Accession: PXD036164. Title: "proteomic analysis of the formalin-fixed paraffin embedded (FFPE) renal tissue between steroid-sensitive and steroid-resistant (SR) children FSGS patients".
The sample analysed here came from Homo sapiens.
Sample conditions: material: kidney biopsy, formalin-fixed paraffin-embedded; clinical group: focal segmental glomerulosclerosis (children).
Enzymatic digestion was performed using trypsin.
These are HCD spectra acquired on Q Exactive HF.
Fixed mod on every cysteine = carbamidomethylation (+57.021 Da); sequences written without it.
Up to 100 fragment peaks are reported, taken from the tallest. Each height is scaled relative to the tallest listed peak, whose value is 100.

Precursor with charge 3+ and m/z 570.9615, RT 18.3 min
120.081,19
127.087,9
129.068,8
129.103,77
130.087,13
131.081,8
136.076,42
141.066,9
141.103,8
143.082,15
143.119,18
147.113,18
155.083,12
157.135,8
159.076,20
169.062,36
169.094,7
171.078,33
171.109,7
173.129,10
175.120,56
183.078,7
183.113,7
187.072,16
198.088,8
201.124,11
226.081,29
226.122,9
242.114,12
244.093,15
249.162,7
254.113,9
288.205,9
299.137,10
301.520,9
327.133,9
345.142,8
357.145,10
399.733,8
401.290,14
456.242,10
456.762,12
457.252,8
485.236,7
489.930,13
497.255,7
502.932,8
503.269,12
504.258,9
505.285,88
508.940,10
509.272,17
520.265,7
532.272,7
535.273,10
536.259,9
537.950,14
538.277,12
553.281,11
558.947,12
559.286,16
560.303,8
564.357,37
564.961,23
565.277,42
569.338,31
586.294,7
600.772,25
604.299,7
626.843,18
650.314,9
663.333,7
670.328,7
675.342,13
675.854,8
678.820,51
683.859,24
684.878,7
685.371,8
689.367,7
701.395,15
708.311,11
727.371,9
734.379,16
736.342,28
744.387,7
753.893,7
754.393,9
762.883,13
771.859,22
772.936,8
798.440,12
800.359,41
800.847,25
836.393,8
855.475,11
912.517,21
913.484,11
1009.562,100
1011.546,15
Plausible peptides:
* [Formyl]-ASGTNDKPGGPHYILR	90%
PTMs: formylation on the N-terminus
Molecular formula: C74H115N23O24
Precursor error: +8.3 ppm
Explained intensity: 47%
Bond coverage: 14 of 15
Protein match: Delta-1-pyrroline-5-carboxylate dehydrogenase, mitochondrial (ALDH4A1, P30038)
Position in protein: 525-540
Order taken from the database: P11-H12
Interpreted peaks:
PG-CO internal	127.087
immonium Y	136.076
PG internal	155.083
a2	159.076
b2-H2O	169.062
y1	175.120
b2	187.072
b3-H2O	226.081
b3	244.093
y2	288.205
b4-H2O	327.133
b4	345.142
y6^2	399.733
y3	401.290
y8^2	456.762
y13^3	489.930
y9^2	505.285
y14^3	508.940
y14^3 M+1	509.272
y15^3	537.950
y4	564.357
prec-H2O^3	564.961
prec-NH3^3	565.277
y10^2	569.338
y11^2	626.843
y12-NH3^2	675.342
y12^2	683.859
y13^2	734.379
y14-H2O^2	753.893
y14-NH3^2	754.393
y7	855.475
y8	912.517
y9	1009.562